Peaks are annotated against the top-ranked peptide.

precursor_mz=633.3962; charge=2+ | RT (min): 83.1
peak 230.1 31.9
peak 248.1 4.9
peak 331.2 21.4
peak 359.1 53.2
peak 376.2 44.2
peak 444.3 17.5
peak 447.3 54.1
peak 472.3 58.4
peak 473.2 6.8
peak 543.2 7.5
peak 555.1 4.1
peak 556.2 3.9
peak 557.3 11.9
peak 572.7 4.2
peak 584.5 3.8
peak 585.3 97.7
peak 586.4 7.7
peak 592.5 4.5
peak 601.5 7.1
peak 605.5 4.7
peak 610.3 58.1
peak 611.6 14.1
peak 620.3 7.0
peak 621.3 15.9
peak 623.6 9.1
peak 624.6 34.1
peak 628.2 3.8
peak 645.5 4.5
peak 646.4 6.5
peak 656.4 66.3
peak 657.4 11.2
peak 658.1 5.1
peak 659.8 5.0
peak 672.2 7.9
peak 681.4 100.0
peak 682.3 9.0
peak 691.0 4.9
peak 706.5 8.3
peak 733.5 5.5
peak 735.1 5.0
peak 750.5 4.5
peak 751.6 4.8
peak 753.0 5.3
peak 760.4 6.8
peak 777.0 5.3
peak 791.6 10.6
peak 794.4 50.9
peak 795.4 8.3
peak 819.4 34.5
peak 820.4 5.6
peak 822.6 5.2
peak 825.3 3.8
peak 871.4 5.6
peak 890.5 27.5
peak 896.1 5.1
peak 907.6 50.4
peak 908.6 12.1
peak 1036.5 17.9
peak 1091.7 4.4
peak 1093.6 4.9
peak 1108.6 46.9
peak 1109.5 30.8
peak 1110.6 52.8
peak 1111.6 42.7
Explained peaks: a1+ 331.2 | b1+ 359.1 | y1+ 376.2 | a2+ 444.3 | y2+ 447.3 | b2+ 472.3 | b2+ isotope 473.2 | a3+ 557.3 | b3+ 585.3 | b3+ isotope 586.4 | y3+ 610.3 | precursor-H2O++ 624.6 | b4+ 656.4 | b4+ isotope 657.4 | y4+ 681.4 | y4+ isotope 682.3 | y5+ 794.4 | y5+ isotope 795.4 | b5+ 819.4 | b5+ isotope 820.4 | b6+ 890.5 | y6+ 907.6 | y6+ isotope 908.6
Potential peptides:
1. (+229.16)-ELLAYAK(+229.16): confident
Elemental formula: C54[13C]8H102N10[15N]2O15
Share of listed intensity explained: 66%
Bond coverage: 6 of 6
Organism: Homo sapiens

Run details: The analysed material came from Homo sapiens. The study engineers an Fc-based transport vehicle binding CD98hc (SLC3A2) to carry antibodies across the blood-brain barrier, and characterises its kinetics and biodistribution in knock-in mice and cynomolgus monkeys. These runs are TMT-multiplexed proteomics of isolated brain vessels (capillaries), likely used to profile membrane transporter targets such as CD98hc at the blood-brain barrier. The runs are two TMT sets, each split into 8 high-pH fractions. Peptides were produced with trypsin as the protease. MS2 spectra: CID, acquired on Orbitrap Fusion. Fragment tolerance: 0.5 m/z.